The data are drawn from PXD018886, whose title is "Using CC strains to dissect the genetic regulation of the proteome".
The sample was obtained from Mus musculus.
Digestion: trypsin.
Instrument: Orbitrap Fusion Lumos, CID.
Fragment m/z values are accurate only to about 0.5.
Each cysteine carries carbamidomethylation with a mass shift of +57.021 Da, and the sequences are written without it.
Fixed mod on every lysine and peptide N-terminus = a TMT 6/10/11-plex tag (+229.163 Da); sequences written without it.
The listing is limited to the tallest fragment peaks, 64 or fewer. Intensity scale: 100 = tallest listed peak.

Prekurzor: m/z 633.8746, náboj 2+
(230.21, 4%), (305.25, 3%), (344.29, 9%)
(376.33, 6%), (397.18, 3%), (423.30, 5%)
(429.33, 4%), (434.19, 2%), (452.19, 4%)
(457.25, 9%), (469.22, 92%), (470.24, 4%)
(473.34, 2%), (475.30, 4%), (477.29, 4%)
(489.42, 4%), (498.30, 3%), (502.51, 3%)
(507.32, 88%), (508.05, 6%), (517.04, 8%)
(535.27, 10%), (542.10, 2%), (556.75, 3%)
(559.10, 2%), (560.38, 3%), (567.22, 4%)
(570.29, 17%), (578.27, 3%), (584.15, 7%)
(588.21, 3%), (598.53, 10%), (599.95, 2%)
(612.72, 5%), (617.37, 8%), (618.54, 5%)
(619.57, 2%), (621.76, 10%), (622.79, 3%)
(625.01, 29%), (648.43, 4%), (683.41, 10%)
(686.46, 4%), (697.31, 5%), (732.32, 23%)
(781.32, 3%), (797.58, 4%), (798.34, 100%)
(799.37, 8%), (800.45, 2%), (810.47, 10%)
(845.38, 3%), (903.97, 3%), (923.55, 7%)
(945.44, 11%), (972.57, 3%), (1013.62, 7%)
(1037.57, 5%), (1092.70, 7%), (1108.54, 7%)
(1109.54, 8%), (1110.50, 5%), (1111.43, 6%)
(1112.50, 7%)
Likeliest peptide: NLLIDFFR (confidence 99%)
Mods: only the fixed ones
Molecular formula: C58[13C]4H96N13[15N]O14
Matched intensity: 52%
Bonds covered: 7 of 7
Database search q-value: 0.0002
Protein: Ribosome production factor 2 homolog (Rpf2, Q9JJ80)
Observed mass: 1265.735 Da
Interpreted peaks: 469.22 y3 +FFR, 584.15 y4 +D, 697.31 y5 +I, 810.47 y6 +L, 923.55 y7 +L, 344.29 b1 +N, 457.25 b2 +L, 570.29 b3 +L, 683.41 b4 +I, 798.34 b5 +D, 945.44 b6 +F, 1092.70 b7 +F, 452.19 y3-NH3, 567.22 y4-NH3, 781.32 b5-NH3, 429.33 a2, 625.01 precursor-H2O(2+), 470.24 y3 isotope, 799.37 b5 isotope